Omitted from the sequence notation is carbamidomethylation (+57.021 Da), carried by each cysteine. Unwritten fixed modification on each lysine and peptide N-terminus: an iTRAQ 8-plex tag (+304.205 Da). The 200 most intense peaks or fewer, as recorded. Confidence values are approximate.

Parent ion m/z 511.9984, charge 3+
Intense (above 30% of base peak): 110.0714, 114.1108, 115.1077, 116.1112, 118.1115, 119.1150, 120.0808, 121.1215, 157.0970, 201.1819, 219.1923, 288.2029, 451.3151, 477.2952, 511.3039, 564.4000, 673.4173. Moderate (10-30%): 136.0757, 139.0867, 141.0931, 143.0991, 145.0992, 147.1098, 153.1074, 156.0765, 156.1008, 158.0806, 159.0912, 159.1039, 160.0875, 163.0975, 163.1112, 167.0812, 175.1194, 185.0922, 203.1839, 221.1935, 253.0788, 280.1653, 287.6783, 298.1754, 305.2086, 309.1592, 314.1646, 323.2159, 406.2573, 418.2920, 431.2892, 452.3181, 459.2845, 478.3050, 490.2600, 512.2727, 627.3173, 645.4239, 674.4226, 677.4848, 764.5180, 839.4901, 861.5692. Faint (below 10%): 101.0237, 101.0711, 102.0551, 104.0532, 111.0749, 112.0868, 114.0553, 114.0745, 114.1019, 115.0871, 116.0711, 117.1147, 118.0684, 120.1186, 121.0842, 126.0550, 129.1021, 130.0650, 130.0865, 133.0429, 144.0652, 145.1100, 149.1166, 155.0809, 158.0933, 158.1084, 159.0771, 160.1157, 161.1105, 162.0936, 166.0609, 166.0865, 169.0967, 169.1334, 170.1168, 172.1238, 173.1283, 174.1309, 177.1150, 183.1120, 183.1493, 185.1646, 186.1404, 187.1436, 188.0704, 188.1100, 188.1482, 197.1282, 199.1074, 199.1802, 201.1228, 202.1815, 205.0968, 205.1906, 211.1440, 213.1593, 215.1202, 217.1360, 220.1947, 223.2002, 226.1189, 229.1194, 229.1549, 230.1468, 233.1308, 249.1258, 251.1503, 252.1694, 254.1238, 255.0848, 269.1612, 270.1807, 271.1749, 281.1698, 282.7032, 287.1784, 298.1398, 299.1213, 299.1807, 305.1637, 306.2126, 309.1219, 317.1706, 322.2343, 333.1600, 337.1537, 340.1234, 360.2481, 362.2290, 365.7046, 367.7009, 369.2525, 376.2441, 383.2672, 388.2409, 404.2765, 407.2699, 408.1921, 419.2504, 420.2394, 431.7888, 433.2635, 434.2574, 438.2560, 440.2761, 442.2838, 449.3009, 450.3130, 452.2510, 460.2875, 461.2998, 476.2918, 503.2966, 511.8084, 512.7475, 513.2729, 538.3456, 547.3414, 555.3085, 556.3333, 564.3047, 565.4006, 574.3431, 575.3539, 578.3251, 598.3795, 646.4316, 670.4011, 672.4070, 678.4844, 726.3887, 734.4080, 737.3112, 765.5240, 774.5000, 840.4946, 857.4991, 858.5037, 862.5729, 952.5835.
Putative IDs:
1. TAPVPSLLK	0.99
Mods: only the fixed ones; Calculated monoisotopic mass: 1532.9751 Da; Backbone bonds with an ion: 8 of 8; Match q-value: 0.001; Precursor neutral mass: 1532.973 Da; Order not fixed by the main ion series: none
Explained peaks:
ion	m/z
y1	451.3151
b2	477.2952
reporter	114.1108
reporter	115.1077
reporter	116.1112
b4	673.4173
y2	564.4000
reporter	118.1115
reporter	121.1215
reporter	119.1150
a4	645.4239
int PSL-H2O	280.1653
y1 isotope	452.3181
b2-H2O	459.2845
y5	861.5692
y4	764.5180
y5^2+	431.2892
b1	406.2573
b4 isotope	674.4226
b6-H2O	839.4901
int PSL	298.1754
y3	677.4848
b3	574.3431
b6	857.4991
y2 isotope	565.4006
b3-H2O	556.3333
a4 isotope	646.4316
y5^2+ isotope	431.7888
y5 isotope	862.5729
b6-H2O isotope	840.4946
a2	449.3009
y4 isotope	765.5240
b2-H2O isotope	460.2875
reporter	117.1147
y2^2+	282.7032
y3 isotope	678.4844
reporter	114.1019
int PSL isotope	299.1807
b6 isotope	858.5037
reporter	120.1186
b7-H2O	952.5835
int PSL-H2O isotope	281.1698

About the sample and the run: The origin of the sample is Penaeus vannamei. Proteolytic enzyme: trypsin. The instrument used was Q Exactive HF.